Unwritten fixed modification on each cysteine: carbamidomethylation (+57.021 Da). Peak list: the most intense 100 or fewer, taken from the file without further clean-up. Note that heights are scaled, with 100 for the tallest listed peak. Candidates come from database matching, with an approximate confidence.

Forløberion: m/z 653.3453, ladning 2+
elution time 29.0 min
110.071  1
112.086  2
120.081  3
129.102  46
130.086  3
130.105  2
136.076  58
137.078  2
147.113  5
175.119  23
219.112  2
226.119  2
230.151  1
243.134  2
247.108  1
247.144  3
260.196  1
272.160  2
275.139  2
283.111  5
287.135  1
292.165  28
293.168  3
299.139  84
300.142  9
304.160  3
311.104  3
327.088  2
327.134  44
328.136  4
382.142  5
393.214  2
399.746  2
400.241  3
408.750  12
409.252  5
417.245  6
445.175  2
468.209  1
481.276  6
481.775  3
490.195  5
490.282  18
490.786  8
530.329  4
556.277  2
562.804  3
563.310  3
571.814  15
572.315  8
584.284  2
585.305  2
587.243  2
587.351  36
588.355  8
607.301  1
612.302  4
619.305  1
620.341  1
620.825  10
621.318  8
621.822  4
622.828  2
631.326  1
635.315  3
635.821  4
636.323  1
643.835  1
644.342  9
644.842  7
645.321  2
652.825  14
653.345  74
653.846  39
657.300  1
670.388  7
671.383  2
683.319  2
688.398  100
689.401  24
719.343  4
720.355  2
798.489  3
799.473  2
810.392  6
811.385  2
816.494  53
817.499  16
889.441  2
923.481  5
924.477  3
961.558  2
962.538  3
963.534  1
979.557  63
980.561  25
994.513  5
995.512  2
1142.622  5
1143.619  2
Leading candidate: YYYKTGILER, confident
Modified residues: none
Formula: C62H92N14O17
Calculated monoisotopic mass: 1304.6765 Da
Share of listed intensity explained: 82%
Stretches of unproven order: none
Peak assignments:
y6+ 688.398
a2+ 299.139
prec++ 653.345
y8+ 979.557
immonium Y 136.076
y7+ 816.494
b2+ 327.134
prec++ iso1 653.846
y5+ 587.351
int(YK) 292.165
y8+ iso1 980.561
y6+ iso1 689.401
y1+ 175.119
y8++ 490.282
y7+ iso1 817.499
y9++ 571.814
y7++ 408.750
a2+ iso1 300.142
prec-H2O++ 644.342
y9++ iso1 572.315
y8++ iso1 490.786
y5+ iso1 588.355
y6-H2O+ 670.388
prec-H2O++ iso1 644.842
y3+ 417.245
y8-H2O++ 481.276
y9+ 1142.622
y7++ iso1 409.252
b3+ 490.195
b2+ iso1 328.136
y4+ 530.329
b5+ 719.343
y8-NH3+ 962.538
y9-H2O++ 562.804
y2+ 304.160
int(YK) iso1 293.168
y9-H2O++ iso1 563.310
y7-NH3++ 400.241
y8-H2O++ iso1 481.775
y7-H2O+ 798.489
immonium Y iso1 137.078
int(LE) 243.134
y7-NH3+ 799.473
y9+ iso1 1143.619
int(YYKT) 556.277
int(TGI) 272.160
b7+ 889.441
immonium R-NH3 112.086
y7-H2O++ 399.746
int(YKT) 393.214
y8-NH3+ iso1 963.534
y2-NH3+ 287.135
int(KT) 230.151

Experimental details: Experimental condition: run type: standard. Ion dissociation was performed by HCD. No biological sample was used; the peptides were synthesised.